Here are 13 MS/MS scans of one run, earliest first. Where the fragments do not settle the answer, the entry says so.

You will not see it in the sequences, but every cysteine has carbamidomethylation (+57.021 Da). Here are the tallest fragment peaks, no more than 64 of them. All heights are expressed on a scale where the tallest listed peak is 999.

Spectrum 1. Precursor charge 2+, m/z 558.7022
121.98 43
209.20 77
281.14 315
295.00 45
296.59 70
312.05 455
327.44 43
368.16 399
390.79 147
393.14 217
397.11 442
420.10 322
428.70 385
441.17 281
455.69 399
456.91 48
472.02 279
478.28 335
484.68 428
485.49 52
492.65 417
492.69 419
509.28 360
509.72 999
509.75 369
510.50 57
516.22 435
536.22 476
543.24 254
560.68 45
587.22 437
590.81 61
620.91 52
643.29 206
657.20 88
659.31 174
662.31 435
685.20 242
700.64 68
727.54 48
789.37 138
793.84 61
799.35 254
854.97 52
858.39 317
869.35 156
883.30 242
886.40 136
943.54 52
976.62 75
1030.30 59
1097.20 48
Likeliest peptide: CSQT(ph)QCPR
Certainty: 55%
Not ruled out: CS(ph)QTQCPR, probability 45%
Peaks accounted for, assuming the first: {"509.72": "precursor-H3PO4^2", "397.11": "int(SQT(ph))", "587.22": "b5-H3PO4", "858.39": "y7-H3PO4", "543.24": "y4-NH3", "685.20": "b5", "643.29": "y5-H3PO4", "869.35": "y6"}

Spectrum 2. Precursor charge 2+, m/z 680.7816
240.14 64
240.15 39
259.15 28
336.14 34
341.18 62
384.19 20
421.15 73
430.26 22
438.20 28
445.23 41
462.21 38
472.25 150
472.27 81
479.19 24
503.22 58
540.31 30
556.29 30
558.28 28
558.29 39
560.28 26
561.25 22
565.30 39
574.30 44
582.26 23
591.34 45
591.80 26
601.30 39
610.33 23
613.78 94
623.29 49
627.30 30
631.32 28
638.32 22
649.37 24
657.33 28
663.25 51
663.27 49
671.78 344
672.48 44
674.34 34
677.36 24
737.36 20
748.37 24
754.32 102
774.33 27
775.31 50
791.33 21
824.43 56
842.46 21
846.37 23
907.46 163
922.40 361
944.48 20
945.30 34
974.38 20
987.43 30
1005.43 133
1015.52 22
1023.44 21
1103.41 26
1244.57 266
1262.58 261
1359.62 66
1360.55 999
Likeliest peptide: EKT(ph)PATT(ph)PEAR
Certainty: 95%
Not ruled out: nothing close
Modifications: phosphorylation on T3 and phosphorylation on T7
Peaks accounted for: {"1360.55": "precursor", "922.40": "y8", "671.78": "precursor-H2O^2", "472.25": "y4", "1005.43": "y9-H3PO4", "754.32": "y6", "421.15": "b3-H2O", "240.14": "b2-H2O", "341.18": "b3-H3PO4", "503.22": "y9-H3PO4^2", "824.43": "y8-H3PO4", "1103.41": "y9", "610.33": "b6-H3PO4", "791.33": "b7-H3PO4"}

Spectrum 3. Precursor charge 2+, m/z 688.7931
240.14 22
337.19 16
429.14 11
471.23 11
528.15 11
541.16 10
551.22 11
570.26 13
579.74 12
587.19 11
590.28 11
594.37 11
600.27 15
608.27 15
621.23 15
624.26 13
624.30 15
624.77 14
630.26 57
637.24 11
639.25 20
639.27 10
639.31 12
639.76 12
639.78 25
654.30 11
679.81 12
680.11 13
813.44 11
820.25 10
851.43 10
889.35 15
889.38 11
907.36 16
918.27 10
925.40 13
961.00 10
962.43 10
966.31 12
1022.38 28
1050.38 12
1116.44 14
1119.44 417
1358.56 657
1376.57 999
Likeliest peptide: EKPDEY(ph)VSSSR
Certainty: 85%
Not ruled out: other, probability 15%
Modifications: phosphorylation on Y6
Peaks accounted for: {"1376.57": "precursor", "1119.44": "y9", "1022.38": "y8", "240.14": "b2-H2O", "907.36": "y7", "337.19": "b3-H2O", "889.35": "y7-H2O", "624.77": "y10^2 iso1", "624.26": "y10^2", "551.22": "y9-H2O^2"}

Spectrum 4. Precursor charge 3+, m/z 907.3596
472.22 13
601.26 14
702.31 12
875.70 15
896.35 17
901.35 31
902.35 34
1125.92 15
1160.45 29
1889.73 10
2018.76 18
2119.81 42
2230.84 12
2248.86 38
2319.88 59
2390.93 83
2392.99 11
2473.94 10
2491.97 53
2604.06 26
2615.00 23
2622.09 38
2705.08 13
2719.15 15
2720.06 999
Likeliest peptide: NNTAAETEDDESDGEDRGGGTS(ph)GSLR
Certainty: 30%
Not ruled out: NNTAAETEDDESDGEDRGGGTSGS(ph)LR, probability 25%; NNTAAETEDDESDGEDRGGGT(ph)SGSLR, probability 20%; NNTAAETEDDES(ph)DGEDRGGGTSGSLR, probability 15%
Peaks accounted for, assuming the first: {"2720.06": "precursor", "2390.93": "y23", "2319.88": "y22", "2491.97": "y24", "2119.81": "y20", "2248.86": "y21", "901.35": "precursor-H2O^3", "1160.45": "y22^2", "2018.76": "y19", "601.26": "b6", "472.22": "b5", "2230.84": "y21-H2O", "702.31": "b7", "2473.94": "y24-H2O", "1889.73": "y18"}

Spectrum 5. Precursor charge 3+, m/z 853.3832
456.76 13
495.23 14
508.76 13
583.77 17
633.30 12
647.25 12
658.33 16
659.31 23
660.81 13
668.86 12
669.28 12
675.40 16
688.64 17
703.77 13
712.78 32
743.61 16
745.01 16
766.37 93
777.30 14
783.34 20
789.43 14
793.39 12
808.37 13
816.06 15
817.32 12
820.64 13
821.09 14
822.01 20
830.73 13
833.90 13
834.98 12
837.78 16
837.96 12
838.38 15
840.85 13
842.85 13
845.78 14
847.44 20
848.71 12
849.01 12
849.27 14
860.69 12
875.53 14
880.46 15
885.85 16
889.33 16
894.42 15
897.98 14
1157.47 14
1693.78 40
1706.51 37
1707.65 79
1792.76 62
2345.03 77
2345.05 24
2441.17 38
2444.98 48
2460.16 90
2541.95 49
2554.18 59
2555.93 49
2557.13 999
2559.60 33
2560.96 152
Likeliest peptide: VNPHKVS(ph)PASS(ph)VDSNIPSSQGYK
Certainty: 50%
Not ruled out: VNPHKVS(ph)PAS(ph)SVDSNIPSSQGYK, probability 35%; other, probability 15%
Peaks accounted for, assuming the first: {"766.37": "y7", "2345.03": "y21", "1792.76": "b16", "583.77": "b11-H3PO4^2", "675.40": "b6", "456.76": "b9-H3PO4^2", "633.30": "b12-H3PO4^2"}

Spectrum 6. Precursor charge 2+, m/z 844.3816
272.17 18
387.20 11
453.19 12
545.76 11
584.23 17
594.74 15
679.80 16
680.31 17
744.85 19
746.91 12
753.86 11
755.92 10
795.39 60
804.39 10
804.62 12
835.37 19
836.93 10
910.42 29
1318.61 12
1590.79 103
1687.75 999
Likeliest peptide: ISEGLPT(ph)PTKMT(ph)PR
Certainty: 90%
Not ruled out: nothing close
Modifications: phosphorylation on T7 and phosphorylation on T12
Peaks accounted for: {"1687.75": "precursor", "795.39": "precursor-H3PO4^2", "910.42": "y7", "835.37": "precursor-H2O^2", "272.17": "y2", "680.31": "y11^2 iso1", "584.23": "y4", "679.80": "y11^2", "594.74": "y9^2", "1318.61": "b12-H3PO4", "453.19": "y3", "545.76": "y9-H3PO4^2"}

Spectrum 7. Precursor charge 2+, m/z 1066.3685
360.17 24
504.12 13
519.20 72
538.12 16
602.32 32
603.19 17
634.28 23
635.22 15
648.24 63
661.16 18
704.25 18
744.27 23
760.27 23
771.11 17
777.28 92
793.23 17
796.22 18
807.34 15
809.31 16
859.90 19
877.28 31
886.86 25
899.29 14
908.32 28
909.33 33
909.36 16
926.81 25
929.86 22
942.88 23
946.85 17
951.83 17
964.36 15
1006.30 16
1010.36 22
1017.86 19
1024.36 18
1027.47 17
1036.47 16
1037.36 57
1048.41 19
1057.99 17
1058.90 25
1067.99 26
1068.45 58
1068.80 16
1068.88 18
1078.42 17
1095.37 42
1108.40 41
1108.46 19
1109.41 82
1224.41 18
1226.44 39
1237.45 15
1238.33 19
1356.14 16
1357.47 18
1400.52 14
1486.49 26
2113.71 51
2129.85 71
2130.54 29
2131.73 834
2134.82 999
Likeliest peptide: VMEY(ph)EYEAEMEETY(ph)R
Certainty: 95%
Not ruled out: nothing close
Modifications: phosphorylation on Y4 and phosphorylation on Y14
Peaks accounted for: {"2131.73": "precursor", "777.28": "y5", "519.20": "y3", "648.24": "y4", "1037.36": "y7", "1095.37": "b8", "1108.40": "y8", "877.28": "b6-H2O", "908.32": "y6", "760.27": "y5-NH3", "1024.36": "b7", "1224.41": "b9", "603.19": "b4", "1237.45": "y9", "1400.52": "y10"}

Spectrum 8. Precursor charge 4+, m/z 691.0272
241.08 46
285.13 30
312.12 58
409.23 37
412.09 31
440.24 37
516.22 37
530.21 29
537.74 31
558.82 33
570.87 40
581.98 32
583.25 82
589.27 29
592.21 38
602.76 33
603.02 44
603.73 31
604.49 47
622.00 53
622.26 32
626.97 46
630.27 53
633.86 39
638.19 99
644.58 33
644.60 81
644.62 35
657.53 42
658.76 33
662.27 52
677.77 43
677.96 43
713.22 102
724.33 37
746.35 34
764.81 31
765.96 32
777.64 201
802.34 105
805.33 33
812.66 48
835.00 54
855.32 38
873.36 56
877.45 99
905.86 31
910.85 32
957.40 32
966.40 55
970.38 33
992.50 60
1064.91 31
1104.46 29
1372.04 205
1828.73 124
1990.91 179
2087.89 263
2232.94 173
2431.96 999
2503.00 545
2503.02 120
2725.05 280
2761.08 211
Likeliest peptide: EEATY(ph)GVWAERDS(ph)DDERPSFGGK
Certainty: 55%
Not ruled out: EEAT(ph)YGVWAERDS(ph)DDERPSFGGK, probability 20%; EEATY(ph)GVWAERDSDDERPS(ph)FGGK, probability 10%; other, probability 15%
Peaks accounted for, assuming the first: {"2431.96": "y20", "2503.00": "y21", "2087.89": "y18", "2761.08": "precursor", "777.64": "y19^3", "2232.94": "y19-H3PO4", "713.22": "b6-H2O", "877.45": "y8", "644.60": "y16^3", "312.12": "b3-H2O", "873.36": "y15^2", "966.40": "y16^2", "835.00": "y21^3", "241.08": "b2-H2O", "677.77": "b11-H2O^2", "724.33": "y13-H3PO4^2", "957.40": "y16-H2O^2", "764.81": "y13-NH3^2"}

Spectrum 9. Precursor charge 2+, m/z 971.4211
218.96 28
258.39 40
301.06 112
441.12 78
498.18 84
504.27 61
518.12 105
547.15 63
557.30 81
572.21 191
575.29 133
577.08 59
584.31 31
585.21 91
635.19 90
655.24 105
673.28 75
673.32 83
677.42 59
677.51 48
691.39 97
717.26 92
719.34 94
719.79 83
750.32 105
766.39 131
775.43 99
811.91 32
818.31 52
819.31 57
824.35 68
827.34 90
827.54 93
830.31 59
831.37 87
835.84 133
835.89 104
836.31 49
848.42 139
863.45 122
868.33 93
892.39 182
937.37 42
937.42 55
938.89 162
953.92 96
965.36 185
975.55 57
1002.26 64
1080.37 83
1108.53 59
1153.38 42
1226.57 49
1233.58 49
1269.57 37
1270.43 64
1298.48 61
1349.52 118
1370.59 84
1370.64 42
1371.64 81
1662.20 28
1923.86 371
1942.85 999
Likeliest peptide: ASIGY(ph)TYEDSTVAEVEK
Certainty: 99%
Not ruled out: nothing close
Modifications: phosphorylation on Y5
Peaks accounted for: {"572.21": "b5", "965.36": "b8", "892.39": "y15^2", "575.29": "y5", "835.84": "y14^2", "1349.52": "b12-H2O", "655.24": "b6-H2O", "775.43": "y7", "827.34": "y14-NH3^2", "1080.37": "b9", "557.30": "y5-H2O", "504.27": "y4", "818.31": "b7-H2O", "836.31": "b7", "1370.64": "y12", "1269.57": "y11"}

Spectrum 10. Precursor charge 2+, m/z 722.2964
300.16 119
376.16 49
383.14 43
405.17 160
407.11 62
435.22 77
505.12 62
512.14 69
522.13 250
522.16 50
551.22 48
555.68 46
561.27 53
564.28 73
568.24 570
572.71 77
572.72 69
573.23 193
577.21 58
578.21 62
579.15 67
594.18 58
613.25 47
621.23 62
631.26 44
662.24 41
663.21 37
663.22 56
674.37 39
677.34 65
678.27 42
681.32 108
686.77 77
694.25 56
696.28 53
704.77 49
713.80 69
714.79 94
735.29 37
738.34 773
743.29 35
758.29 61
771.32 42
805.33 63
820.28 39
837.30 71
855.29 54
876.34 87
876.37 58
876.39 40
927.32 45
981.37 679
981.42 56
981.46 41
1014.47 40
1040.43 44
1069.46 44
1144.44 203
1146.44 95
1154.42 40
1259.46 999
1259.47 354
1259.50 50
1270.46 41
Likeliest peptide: ALDYY(ph)GLYDDR
Certainty: 99%
Not ruled out: nothing close
Modifications: phosphorylation on Y5
Peaks accounted for: {"1259.46": "y9", "738.34": "y6", "981.37": "y7", "568.24": "y4", "522.13": "int(DYY(ph))", "1144.44": "y8", "405.17": "y3", "300.16": "b3", "681.32": "y5", "686.77": "y10^2", "572.72": "y8^2", "579.15": "int(DYY(ph)G)", "621.23": "y9-H2O^2", "876.37": "b7", "551.22": "y4-NH3", "678.27": "y10-NH3^2"}

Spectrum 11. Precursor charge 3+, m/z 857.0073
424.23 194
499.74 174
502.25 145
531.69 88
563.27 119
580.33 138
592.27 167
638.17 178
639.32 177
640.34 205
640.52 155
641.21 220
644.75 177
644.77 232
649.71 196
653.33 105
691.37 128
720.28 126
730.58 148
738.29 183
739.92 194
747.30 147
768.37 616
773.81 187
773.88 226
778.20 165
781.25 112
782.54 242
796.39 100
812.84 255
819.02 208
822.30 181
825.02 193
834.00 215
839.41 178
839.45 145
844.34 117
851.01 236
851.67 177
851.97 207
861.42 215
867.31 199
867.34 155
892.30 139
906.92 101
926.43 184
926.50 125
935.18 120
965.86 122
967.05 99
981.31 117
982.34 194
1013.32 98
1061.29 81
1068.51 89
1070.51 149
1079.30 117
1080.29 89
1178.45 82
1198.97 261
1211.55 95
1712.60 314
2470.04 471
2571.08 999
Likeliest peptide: TATCHS(ph)SSS(ph)PPIDAASAEPYGFR
Certainty: 20%
Not ruled out: TATCHS(ph)S(ph)SSPPIDAASAEPYGFR, probability 15%; TATCHSS(ph)SS(ph)PPIDAASAEPYGFR, probability 15%; TAT(ph)CHS(ph)SSSPPIDAASAEPYGFR, probability 5%; other, probability 45%
Peaks accounted for, assuming the first: {"768.37": "y6", "1712.60": "b16-H2O", "1198.97": "y21^2", "851.01": "precursor-H2O^3", "926.43": "y8", "822.30": "b15^2", "839.41": "y7", "639.32": "y5", "644.75": "b12-H3PO4^2", "592.27": "y11^2", "965.86": "b18^2", "981.31": "b9-H3PO4", "1079.30": "b9", "1068.51": "y10", "1061.29": "b9-H2O"}

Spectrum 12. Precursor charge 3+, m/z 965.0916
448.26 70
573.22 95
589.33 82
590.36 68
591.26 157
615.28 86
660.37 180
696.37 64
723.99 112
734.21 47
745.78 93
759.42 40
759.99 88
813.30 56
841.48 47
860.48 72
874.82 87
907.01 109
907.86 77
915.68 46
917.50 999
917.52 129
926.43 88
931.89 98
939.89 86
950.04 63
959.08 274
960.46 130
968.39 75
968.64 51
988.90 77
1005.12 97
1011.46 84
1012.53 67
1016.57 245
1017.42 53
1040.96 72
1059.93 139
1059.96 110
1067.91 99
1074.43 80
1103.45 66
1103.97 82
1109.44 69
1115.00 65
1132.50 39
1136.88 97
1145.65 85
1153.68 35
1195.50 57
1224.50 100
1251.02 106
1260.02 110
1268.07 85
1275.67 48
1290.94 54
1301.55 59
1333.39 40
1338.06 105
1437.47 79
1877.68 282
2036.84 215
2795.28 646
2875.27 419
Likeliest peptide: AISVRGDS(ph)EEAS(ph)GAEEEVGTVAAAATAGK
Certainty: 45%
Not ruled out: AIS(ph)VRGDSEEAS(ph)GAEEEVGTVAAAATAGK, probability 40%; other, probability 15%
Peaks accounted for, assuming the first: {"917.50": "y11", "1877.68": "b17", "959.08": "precursor-H2O^3", "1016.57": "y12", "2036.84": "b20-H3PO4", "660.37": "y8", "1251.02": "b25-NH3^2", "1067.91": "b20^2", "745.78": "b14^2", "874.82": "b16^2", "939.89": "b18-H3PO4^2", "589.33": "y7", "1103.97": "b22-H3PO4^2", "968.39": "b19-H3PO4^2", "860.48": "y10", "1301.55": "b26-NH3^2", "1195.50": "b11"}

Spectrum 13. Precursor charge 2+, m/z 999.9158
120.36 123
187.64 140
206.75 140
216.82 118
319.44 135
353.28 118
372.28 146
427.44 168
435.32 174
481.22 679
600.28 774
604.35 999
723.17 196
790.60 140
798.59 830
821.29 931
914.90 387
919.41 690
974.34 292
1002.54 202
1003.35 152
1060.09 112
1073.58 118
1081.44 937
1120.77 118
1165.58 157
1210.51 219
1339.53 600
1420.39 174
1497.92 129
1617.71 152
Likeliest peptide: GDPQVYEELFSY(ph)SCPK
Certainty: 60%
Not ruled out: other, probability 40%
Peaks accounted for: {"1081.44": "y8", "821.29": "y6", "1339.53": "y10"}

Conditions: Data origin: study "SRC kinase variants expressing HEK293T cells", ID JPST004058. The sample was taken from Homo sapiens. Recorded for this sample: strain: HEK293T; material: cell lysate; extract: TiO2 phosphopeptide enrichment. The proteins were cleaved with trypsin.